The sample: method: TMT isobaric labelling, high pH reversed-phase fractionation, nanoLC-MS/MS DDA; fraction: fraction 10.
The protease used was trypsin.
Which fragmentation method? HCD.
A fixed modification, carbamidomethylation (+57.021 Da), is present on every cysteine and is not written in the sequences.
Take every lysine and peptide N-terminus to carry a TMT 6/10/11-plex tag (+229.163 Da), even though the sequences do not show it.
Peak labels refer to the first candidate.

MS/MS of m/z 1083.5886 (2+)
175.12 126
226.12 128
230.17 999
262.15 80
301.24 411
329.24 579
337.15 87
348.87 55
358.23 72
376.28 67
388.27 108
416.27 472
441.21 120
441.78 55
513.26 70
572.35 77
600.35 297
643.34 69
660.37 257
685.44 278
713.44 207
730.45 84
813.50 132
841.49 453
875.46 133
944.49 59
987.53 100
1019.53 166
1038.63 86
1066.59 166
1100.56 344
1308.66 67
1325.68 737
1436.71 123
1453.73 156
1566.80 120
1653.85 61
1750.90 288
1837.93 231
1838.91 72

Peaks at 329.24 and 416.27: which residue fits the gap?
Gap: 87.03 | Match: serine (S) | Residue mass: 87.03

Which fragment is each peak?
175.12 is y1+, 262.15 is y2+, 660.37 is y6+, 875.46 is y8+, 1100.56 is y10+, 1325.68 is y12+, 1453.73 is y13+, 1653.85 is y15+, 1750.90 is y16+, 1837.93 is y17+, 329.24 is b1+, 416.27 is b2+, 600.35 is b4+, 713.44 is b5+, 841.49 is b6+, 1066.59 is b8+, 643.34 is y6-NH3+, 1436.71 is y13-NH3+, 301.24 is a1+, 388.27 is a2+, 685.44 is a5+, 813.50 is a6+, 226.12 is int(QP), 441.21 is int(QPQS), 230.17 is whole tag

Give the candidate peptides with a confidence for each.
VSPSIQPQPQSQPTSLSR
Est. probability: 99%